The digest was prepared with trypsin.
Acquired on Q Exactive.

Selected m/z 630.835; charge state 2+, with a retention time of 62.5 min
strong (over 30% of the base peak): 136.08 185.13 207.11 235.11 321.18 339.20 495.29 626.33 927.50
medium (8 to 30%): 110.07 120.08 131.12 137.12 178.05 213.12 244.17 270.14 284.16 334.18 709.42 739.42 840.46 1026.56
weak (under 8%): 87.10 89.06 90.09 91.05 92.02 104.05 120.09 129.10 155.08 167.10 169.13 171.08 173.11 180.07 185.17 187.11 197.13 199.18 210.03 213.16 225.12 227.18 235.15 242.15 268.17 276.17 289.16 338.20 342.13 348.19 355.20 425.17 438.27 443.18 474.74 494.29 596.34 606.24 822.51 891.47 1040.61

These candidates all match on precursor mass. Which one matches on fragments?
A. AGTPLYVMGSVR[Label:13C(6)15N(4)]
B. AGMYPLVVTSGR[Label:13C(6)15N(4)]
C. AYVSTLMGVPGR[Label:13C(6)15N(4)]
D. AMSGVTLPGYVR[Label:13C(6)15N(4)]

It is C, AYVSTLMGVPGR[Label:13C(6)15N(4)].

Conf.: 99%
Fragment ions: a2 (207.11), imm(Y) (136.08), b2 (235.11), y3 (339.20), y5 (495.29), y6 (626.33), y9 (927.50), y1 (185.13), y7 (739.42), y8 (840.46), b3 (334.18), y10 (1026.56), y4 (438.27), y2 (242.15), internal-VS (187.11), internal-VP (197.13), internal-VP-28 (169.13), internal-PG (155.08), imm(M) (104.05), y2-17 (225.12)